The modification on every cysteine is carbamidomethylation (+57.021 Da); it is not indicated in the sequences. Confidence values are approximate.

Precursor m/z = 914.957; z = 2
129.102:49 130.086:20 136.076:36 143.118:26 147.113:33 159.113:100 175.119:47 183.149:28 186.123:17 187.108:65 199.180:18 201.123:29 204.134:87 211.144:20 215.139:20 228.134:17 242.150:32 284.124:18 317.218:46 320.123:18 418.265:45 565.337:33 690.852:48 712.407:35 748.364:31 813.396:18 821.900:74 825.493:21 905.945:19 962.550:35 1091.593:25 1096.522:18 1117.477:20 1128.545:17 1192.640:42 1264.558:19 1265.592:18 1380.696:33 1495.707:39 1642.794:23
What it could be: {"SVFDGMTEHLFFTLGK": "90%"}
PTMs: none | Formula: C85H125N19O24S | Calculated mass: 1827.8866 Da | Explained intensity: 76% | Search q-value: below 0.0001 | Measured neutral mass: 1827.899 Da
Marked peaks: y1 at 147.113, y2 at 204.134, y3 at 317.218, y4 at 418.265, y5 at 565.337, y6 at 712.407, y7 at 825.493, y8 at 962.550, y9 at 1091.593, y10 at 1192.640, y12 at 1380.696, y12 2+ at 690.852, y13 at 1495.707, y13 2+ at 748.364, y14 at 1642.794, y14 2+ at 821.900, b2 at 187.108, b10 at 1117.477, b11 at 1264.558, b14 2+ at 813.396, y1-H2O at 129.102, y1-NH3 at 130.086, y2-H2O at 186.123, a2 at 159.113, parent-H2O 2+ at 905.945, internal-TL at 215.139, internal-FDG at 320.123

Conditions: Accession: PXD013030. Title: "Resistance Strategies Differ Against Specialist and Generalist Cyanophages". Sample conditions: organism: Synechococcus; treatment: cyanophage infection. Cleavage enzyme: trypsin. The fragmentation method was HCD, and the measurements were made on Q Exactive.